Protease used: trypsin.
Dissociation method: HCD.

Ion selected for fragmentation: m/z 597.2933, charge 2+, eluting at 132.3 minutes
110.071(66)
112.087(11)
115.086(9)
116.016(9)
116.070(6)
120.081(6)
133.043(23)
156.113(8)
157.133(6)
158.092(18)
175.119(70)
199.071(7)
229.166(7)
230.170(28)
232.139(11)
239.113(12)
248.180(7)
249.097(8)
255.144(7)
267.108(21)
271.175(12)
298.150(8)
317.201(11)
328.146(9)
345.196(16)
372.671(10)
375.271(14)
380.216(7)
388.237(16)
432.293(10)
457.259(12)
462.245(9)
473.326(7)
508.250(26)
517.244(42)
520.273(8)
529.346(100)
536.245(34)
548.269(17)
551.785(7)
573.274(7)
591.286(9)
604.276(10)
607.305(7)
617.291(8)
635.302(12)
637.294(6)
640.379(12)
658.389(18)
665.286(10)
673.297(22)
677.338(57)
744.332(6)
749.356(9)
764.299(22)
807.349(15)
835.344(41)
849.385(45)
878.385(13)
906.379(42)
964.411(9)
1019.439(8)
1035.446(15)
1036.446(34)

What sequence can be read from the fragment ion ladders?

A precursor at m/z 597.2933 with charge 2+ means a neutral mass of 1192.572 Da.

y series, reading in from the C-terminus, initial value water plus a proton (19.018):
y1 175.119: +156.101 = R
y? 677.338: +502.219 = a gap, not read here
y? 849.385: +172.047 = a gap that fits D + G (order open)
From the final y ion to the full peptide (MH+): 344.19 = D with the terminal +229.16

b ions read from the N-terminal end; the starting point is a proton (1.007):
b1 345.196: +344.189 = D with the terminal +229.16
b3 517.244: +172.048 = a gap that fits D + G (order open)
b4 604.276: +87.032 = S
b5 764.299: +160.023 = C(+57.02)
b6 835.344: +71.045 = A
b7 906.379: +71.035 = A
Final b -> MH+ less water: 269.19 = a gap that fits L/I + R (order open)

Given the precursor mass, the b ion at 906.379 and the y ion at 175.119 break bonds that are 113.09 apart: L/I

Result: [TMT6plex]-D[172.048]SC[Carbamidomethyl]AALR, incomplete where a mass is shown. L stands for leucine or isoleucine, which have the same mass.

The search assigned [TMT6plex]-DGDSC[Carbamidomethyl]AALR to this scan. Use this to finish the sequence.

172.048 = GD (calculated 172.048)
Calculated mass 1192.571 Da; observed 1192.572 Da.

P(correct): 0.99
Assigned peaks: 112.087 (immonium R-NH3), 133.043 (immonium C(cam)), 158.092 (y1-NH3), 175.119 (y1), 230.170 (whole tag), 271.175 (y2-NH3), 317.201 (a1), 345.196 (b1), 517.244 (b3), 573.274 (y5-NH3), 604.276 (b4), 677.338 (y6), 764.299 (b5), 807.349 (a6), 835.344 (b6), 849.385 (y8), 878.385 (a7), 906.379 (b7)